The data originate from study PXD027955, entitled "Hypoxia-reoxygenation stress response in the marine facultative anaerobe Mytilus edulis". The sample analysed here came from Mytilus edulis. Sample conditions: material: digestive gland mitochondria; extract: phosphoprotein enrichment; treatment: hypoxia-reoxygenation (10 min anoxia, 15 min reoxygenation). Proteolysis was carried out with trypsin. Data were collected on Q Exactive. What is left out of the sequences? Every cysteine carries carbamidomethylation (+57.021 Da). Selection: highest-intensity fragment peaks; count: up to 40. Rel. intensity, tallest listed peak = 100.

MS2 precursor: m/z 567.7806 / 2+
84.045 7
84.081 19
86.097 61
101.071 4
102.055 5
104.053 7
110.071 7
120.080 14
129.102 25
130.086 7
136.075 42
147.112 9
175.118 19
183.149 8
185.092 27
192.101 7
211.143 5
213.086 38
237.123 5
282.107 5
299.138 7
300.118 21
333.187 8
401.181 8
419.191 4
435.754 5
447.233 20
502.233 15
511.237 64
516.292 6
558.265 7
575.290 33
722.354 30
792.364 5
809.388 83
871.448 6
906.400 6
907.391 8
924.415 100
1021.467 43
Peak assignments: y1 175.118, y3 333.187, y4 447.233, y5 575.290, y6 722.354, y7 809.388, y8 924.415, y9 1021.467, y9^2+ 511.237, b2 211.143, y5-NH3 558.265, y7-NH3 792.364, y8-H2O 906.400, y8-NH3 907.391, y9-H2O^2+ 502.233, a2 183.149, internal PD-CO 185.092, internal PD 213.086, internal PDS-H2O 282.107, internal PDS 300.118, Q-NH3 immonium 84.045, L/I immonium 86.097, Q immonium 101.071, F immonium 120.080
Hits:
1. IPDSFQNSAR | 0.99
Mods: none; Theoretical neutral mass: 1133.5465 Da; Explained intensity: 79%; Backbone bonds with an ion: 8 of 9; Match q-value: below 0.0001; From protein: DDAH (MEDL_20043, A0A8S3RFL5); Residues: 20-29; Precursor neutral mass: 1133.547 Da